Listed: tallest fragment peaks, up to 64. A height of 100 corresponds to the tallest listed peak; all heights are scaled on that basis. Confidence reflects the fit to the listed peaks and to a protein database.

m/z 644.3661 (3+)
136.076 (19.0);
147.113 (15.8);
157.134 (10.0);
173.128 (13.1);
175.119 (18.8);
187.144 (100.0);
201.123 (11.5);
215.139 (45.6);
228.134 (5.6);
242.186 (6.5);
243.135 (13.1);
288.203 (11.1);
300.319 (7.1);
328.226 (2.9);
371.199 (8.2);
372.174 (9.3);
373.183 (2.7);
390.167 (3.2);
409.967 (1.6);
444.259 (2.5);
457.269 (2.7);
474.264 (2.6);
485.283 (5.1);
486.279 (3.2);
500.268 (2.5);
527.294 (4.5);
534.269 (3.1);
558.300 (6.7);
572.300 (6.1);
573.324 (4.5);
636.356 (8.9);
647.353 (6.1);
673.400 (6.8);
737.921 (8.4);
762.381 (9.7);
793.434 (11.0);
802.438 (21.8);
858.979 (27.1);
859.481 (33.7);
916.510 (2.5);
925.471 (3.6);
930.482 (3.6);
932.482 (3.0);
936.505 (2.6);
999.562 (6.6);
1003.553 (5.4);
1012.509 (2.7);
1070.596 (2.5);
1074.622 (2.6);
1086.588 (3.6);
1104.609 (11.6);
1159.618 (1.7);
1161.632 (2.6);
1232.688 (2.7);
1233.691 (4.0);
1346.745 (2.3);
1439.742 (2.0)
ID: TLIEELKTLKDLYSHK
P(correct): 99%
Calculated monoisotopic mass: 1930.0775 Da; Error: -0.5 ppm; Share of listed intensity explained: 68%; Cleavages seen: 12 of 15; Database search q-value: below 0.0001; Protein: Cyclic AMP-dependent transcription factor ATF-1 (Atf1, P81269); Protein positions: 252-267; Residues whose order the peaks leave open: T1-L2, L9-K10, S14-H15
Fragment ions: immonium Y at 136.076, y1 at 147.113, a2 at 187.144, b2 at 215.139, int(LK) at 242.186, int(IE) at 243.135, b3 at 328.226, y3 at 371.199, y6-NH3^2 at 373.183, b4 at 457.269, y4 at 534.269, y5 at 647.353, y11^2 at 673.400, y12^2 at 737.921, y6 at 762.381, y13-H2O^2 at 793.434, y13^2 at 802.438, y14^2 at 858.979, y14^2 iso1 at 859.481, y8 at 1003.553, y9-H2O at 1086.588, y9 at 1104.609, y10 at 1232.688, y10 iso1 at 1233.691

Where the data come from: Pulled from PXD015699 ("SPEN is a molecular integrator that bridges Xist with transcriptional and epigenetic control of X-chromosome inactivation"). The sample comes from Mus musculus. The sample: material: nuclear extract; extract: GFP-trap immunoprecipitate. Enzymatic digestion was performed using trypsin. Instrument and fragmentation method: Q Exactive HF-X, HCD.